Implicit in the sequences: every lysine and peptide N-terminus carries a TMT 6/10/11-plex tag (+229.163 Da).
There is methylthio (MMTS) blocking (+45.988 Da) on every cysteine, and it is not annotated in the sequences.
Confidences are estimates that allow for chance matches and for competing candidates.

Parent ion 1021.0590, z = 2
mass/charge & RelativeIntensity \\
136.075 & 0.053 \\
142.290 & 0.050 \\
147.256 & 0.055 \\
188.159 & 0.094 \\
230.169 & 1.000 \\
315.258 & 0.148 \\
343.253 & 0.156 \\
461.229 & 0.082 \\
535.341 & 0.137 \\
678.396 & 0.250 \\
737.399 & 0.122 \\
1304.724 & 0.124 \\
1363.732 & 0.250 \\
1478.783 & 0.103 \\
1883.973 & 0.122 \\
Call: IGYSSPLTLSDQSSK
Probability correct: 90%
Also possible: none in contention
Elemental formula: C84[13C]8H151N19[15N]2O30 | Calculated monoisotopic mass: 2040.1145 Da | Matched intensity: 85% | Backbone bonds with an ion: 4 of 14 | Neutral mass: 2040.103 Da | Residues the ladder does not order: G2-Y3, P6-D11, Q12-K15
Fragment matches: 678.396 (y4+), 1304.724 (y10+), 1478.783 (y12+), 343.253 (b1+), 737.399 (b5+), 1363.732 (b11+), 315.258 (a1+), 535.341 (a3+), 136.075 (immonium Y), 230.169 (cleaved tag)

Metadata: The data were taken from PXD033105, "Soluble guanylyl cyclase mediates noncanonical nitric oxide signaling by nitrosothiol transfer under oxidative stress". The study's record names Mus musculus and Rattus norvegicus. The sample was digested using trypsin. The instrument in this experiment was Q Exactive HF.